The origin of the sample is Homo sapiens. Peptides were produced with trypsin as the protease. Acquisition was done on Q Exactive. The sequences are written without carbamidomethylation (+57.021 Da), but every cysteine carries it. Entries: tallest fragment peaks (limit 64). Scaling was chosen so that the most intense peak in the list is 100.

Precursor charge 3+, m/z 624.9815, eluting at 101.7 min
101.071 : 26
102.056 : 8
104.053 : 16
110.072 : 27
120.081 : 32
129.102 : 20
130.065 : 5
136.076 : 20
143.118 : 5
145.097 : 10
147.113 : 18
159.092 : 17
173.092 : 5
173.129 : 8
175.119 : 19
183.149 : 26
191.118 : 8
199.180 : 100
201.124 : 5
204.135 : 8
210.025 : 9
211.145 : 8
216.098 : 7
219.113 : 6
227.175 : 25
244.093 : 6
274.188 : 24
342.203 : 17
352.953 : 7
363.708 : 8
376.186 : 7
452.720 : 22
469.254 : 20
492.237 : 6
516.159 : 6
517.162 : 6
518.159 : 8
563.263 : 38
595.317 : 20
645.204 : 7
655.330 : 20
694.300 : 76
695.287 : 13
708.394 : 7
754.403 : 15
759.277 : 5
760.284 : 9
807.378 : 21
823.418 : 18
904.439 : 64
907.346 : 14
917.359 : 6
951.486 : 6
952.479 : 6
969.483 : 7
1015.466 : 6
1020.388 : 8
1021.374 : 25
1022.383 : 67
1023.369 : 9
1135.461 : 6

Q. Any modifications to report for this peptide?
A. Negative.

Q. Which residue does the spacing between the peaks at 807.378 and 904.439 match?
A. The spacing of 97.061 matches proline (P), whose residue mass is 97.053.

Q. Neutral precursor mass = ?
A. The calculation (m/z − 1.00728) × 3 returns 1871.923 Da.

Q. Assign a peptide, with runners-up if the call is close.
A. AFIHWVSQPLMCEVR
Reliability: very high

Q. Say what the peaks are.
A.
175.119: y1
274.188: y2
563.263: y4
694.300: y5
807.378: y6
904.439: y7
452.720: y7^2+
219.113: b2
469.254: b4
655.330: b5
754.403: b6
969.483: b8
1015.466: y8-NH3
823.418: b7-H2O
951.486: b8-H2O
952.479: b8-NH3
191.118: a2
183.149: internal PL-CO
211.145: internal PL
216.098: internal SQ
101.071: imm(Q)
102.056: imm(E)
104.053: imm(M)
110.072: imm(H)
120.081: imm(F)
159.092: imm(W)

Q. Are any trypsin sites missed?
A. The peptide contains none.

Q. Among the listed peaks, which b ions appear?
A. b2, b4, b5, b6 and b8.

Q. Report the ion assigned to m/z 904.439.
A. What appears at m/z 904.439 is y7, namely the last 7 residues (PLMCEVR), charge 1+.